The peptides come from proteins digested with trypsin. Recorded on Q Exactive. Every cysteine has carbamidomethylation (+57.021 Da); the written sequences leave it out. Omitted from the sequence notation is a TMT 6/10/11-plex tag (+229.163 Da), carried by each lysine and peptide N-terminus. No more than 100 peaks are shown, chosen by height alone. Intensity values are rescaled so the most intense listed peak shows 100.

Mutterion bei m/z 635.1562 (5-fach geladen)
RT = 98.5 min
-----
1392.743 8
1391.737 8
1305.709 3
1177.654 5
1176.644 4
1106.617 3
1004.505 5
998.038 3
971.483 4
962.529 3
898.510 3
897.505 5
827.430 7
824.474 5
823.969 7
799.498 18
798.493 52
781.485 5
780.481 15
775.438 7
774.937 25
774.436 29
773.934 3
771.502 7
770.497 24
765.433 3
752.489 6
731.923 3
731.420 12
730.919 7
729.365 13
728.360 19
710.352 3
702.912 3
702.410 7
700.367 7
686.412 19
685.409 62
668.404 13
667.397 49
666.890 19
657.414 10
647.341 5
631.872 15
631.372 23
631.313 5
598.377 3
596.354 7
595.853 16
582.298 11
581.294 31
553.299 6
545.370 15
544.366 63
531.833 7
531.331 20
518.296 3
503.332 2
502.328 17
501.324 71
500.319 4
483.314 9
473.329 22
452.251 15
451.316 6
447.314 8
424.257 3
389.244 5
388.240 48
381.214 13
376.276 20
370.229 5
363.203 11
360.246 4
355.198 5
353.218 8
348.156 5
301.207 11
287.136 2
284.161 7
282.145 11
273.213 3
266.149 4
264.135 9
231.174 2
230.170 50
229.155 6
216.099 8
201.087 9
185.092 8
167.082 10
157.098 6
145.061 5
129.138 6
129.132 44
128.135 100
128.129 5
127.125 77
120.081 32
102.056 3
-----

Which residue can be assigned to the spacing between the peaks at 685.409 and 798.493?
The difference is 113.084, which corresponds to leucine or isoleucine (L/I), residue mass 113.084.

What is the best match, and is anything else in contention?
{"ASIPSLPPSVAEFVSGAAAECKPAK": "99%"}

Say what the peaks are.
128.135 tag reporter | 127.125 tag reporter | 501.324 b3 | 544.366 y3 | 685.409 b5 | 798.493 b6 | 230.170 whole tag | 667.397 b5-H2O | 388.240 b2 | 129.132 tag reporter | 120.081 Imm-F | 581.294 int. PPSVAE | 774.436 y11^2+ | 774.937 y11^2+ 13C | 770.497 a6 | 631.372 y7^2+ | 473.329 a3 | 376.276 y1 | 531.331 y5^2+ | 686.412 b5 13C | 666.890 y8^2+ | 799.498 b6 13C | 502.328 b3 13C | 595.853 y6^2+ | 631.872 y7^2+ 13C | 452.251 int. PPSVA | 545.370 y3 13C | 780.481 b6-H2O | 381.214 int. PPSV | 668.404 b5-H2O 13C | 731.420 y10^2+ 13C | 282.145 int. PPS | 582.298 int. PPSVAE 13C | 301.207 b1 | 167.082 int. PS-H2O | 657.414 a5 | 201.087 int. AE | 483.314 b3-H2O | 264.135 int. PPS-H2O | 447.314 y2 | 185.092 int. PS | 216.099 int. SGA | 775.438 y11^2+ 13C2 | 284.161 int. PSV | 771.502 a6 13C | 702.410 y9^2+ | 730.919 y10^2+ | 596.354 y6^2+ 13C | 823.969 y12^2+ | 531.833 y5^2+ 13C | 129.138 tag reporter | 451.316 y4^2+ | 157.098 int. PS-CO | 145.061 int. SG | 128.129 tag reporter | 647.341 int. ECK | 824.474 y12^2+ 13C | 355.198 int. PSVA | 781.485 b6-H2O 13C | 389.244 b2 13C | 348.156 int. AEF | 370.229 b2-H2O | 897.505 y13^2+ | 631.313 int. PSVAEF | 360.246 a2 | 266.149 int. PSV-H2O | 598.377 b4 | 731.923 y10^2+ 13C2 | 518.296 int. CK | 1305.709 b22-H2O^2+ | 765.433 y11-H2O^2+ | 102.056 Imm-E | 702.912 y9^2+ 13C | 273.213 a1 | 231.174 whole tag 13C | 503.332 b3 13C2 | 287.136 int. SGAA

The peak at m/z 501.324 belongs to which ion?
The peak at m/z 501.324 is b3: the first 3 residues (ASI), charge 1+.